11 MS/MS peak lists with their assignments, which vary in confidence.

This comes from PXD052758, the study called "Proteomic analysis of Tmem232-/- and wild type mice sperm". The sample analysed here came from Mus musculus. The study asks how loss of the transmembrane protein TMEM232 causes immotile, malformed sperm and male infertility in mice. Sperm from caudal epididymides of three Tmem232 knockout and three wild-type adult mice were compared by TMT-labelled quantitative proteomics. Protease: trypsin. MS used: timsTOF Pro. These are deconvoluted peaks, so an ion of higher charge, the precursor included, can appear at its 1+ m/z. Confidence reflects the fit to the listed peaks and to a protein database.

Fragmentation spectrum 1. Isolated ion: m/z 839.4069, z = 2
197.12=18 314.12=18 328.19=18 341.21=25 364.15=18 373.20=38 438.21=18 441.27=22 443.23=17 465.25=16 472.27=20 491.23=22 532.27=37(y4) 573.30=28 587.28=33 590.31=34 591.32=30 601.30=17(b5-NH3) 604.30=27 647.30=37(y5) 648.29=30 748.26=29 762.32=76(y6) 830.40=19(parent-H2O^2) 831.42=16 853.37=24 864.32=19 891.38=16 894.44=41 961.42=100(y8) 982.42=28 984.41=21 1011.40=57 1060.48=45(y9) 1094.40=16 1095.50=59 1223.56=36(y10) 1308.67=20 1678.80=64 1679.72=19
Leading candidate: LLNNYVAQN[Deamidated]DIEDR (confidence 0.90)
Mass error: -0.8 ppm

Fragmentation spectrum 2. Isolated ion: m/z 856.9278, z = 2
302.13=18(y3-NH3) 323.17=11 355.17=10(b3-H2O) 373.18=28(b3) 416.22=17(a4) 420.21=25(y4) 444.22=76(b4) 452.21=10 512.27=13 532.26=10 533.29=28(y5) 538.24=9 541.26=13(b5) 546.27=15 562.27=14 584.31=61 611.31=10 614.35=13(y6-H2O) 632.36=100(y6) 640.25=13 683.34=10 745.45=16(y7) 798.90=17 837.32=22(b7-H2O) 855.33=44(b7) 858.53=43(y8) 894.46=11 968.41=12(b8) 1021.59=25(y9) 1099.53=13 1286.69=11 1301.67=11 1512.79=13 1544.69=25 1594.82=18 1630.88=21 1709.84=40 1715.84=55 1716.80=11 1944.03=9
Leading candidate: TDRAPC[Trioxidation]YLIVLTDGK (confidence 0.90)
Mass error: -2.4 ppm

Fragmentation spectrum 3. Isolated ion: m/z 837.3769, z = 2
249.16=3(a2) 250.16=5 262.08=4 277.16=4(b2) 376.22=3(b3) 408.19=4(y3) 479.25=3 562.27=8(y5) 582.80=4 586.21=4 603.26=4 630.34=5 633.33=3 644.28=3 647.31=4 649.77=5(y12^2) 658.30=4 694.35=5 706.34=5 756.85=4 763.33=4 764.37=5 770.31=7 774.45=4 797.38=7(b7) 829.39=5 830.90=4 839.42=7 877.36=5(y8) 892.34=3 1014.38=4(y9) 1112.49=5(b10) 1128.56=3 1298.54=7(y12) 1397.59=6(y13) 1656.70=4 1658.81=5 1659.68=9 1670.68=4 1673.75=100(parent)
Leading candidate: YLVVNADEGEPGTC[Carbamidomethyl]K with a sodium ion in place of a proton (+21.982 Da) (unlocalised) (confidence 0.40)

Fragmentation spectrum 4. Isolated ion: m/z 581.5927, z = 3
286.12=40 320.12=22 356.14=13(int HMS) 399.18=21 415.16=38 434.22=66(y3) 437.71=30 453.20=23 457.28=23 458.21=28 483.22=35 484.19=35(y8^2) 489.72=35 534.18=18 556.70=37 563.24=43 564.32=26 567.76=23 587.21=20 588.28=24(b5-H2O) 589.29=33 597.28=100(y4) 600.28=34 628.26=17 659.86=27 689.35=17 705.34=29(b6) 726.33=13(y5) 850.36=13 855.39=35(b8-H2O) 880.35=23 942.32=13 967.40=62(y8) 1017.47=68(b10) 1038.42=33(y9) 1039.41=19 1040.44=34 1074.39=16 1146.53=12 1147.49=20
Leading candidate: LHHMSVAD[Dehydrated]SGEYVC[Carbamidomethyl]R (confidence 0.15); else LHHMSVADS[Dehydrated]GEYVC[Carbamidomethyl]R (confidence 0.15); else LHHMSVADSGE[Dehydrated]YVC[Carbamidomethyl]R (confidence 0.10)

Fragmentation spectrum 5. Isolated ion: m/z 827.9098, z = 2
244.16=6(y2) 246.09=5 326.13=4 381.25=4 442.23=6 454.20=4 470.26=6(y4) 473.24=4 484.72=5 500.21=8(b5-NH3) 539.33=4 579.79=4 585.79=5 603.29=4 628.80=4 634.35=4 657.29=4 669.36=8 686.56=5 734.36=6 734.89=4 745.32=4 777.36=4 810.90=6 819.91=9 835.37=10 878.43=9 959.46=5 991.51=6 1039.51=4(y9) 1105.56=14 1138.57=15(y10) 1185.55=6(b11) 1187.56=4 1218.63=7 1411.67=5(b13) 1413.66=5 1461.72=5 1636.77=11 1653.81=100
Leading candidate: GMNTLVGYDLVPEPK with a sodium ion in place of a proton (+21.982 Da); the site is not settled (confidence 0.40)

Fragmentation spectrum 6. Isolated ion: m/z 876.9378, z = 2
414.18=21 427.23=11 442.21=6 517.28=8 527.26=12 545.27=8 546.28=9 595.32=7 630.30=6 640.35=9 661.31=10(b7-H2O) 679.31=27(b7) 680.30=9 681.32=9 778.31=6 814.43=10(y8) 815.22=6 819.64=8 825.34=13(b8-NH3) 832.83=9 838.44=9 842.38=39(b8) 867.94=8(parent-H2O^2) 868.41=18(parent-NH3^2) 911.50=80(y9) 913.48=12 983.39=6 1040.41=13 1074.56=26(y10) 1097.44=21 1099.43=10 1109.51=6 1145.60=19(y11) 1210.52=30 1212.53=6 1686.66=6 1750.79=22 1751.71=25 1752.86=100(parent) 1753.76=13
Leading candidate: N[Deamidated]HGANLAYPPGSTSPIR (confidence 0.65); else NHGAN[Deamidated]LAYPPGSTSPIR (confidence 0.20)

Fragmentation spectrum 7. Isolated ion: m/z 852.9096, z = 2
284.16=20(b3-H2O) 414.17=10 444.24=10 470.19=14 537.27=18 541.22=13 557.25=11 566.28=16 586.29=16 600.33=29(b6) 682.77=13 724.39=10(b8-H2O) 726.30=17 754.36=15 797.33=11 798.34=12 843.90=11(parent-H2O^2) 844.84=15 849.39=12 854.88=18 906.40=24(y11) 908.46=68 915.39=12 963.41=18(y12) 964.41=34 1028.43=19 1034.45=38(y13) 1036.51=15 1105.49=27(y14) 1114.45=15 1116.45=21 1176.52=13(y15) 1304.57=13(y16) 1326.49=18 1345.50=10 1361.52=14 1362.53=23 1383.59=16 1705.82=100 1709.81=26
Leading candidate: TSIVQAAAGGGTGGGSNN[Deamidated]GK (confidence 0.75); else TSIVQAAAGGGTGGGSN[Deamidated]NGK (confidence 0.10)

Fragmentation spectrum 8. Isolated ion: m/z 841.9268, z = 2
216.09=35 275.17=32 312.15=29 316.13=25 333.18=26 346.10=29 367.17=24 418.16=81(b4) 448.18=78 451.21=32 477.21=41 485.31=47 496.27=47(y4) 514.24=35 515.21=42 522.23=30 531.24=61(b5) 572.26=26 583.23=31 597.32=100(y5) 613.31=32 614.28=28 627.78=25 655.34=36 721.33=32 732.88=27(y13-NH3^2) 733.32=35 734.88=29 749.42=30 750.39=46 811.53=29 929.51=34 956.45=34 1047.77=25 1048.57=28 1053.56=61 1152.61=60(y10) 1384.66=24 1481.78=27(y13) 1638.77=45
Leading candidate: SNTDIVDELVTSVYK (confidence 0.90)
Mass error: -1.2 ppm

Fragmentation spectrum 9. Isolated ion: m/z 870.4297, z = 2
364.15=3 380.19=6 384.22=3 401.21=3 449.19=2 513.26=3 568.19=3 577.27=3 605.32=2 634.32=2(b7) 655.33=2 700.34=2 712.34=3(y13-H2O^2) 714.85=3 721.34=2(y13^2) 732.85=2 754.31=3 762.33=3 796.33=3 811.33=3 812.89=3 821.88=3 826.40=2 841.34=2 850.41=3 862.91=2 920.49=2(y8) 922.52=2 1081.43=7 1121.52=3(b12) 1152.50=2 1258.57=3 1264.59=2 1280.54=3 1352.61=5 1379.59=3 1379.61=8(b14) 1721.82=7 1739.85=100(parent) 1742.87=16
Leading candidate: VAGALAEEGMGLEEITK + a sodium ion in place of a proton (+21.982 Da) (site open) (confidence 0.40)

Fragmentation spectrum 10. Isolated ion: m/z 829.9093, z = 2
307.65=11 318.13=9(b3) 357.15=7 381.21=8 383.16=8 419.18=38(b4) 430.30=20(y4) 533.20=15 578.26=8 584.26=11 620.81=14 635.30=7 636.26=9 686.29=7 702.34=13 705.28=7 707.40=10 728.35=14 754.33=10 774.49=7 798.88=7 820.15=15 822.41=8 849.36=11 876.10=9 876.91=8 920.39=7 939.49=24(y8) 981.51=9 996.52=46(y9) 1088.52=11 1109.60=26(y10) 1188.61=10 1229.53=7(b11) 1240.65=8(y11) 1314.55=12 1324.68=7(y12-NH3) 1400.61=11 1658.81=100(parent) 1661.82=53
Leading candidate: STETMIGEMINLGLK with a sodium ion in place of a proton (+21.982 Da); the site is not settled (confidence 0.40)

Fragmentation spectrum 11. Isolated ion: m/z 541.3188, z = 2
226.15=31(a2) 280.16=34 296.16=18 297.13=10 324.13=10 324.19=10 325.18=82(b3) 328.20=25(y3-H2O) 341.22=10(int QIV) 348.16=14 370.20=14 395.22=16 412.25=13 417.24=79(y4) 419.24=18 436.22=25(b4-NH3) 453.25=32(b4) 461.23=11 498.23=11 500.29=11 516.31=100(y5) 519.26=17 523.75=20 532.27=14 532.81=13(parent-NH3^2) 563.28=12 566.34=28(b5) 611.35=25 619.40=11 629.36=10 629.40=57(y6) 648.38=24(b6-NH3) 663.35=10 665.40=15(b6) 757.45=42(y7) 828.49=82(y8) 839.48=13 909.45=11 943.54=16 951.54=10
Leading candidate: [Delta:H(2)C(2)]-INAQIVAQAK (confidence 0.90)
Mass error: -5.6 ppm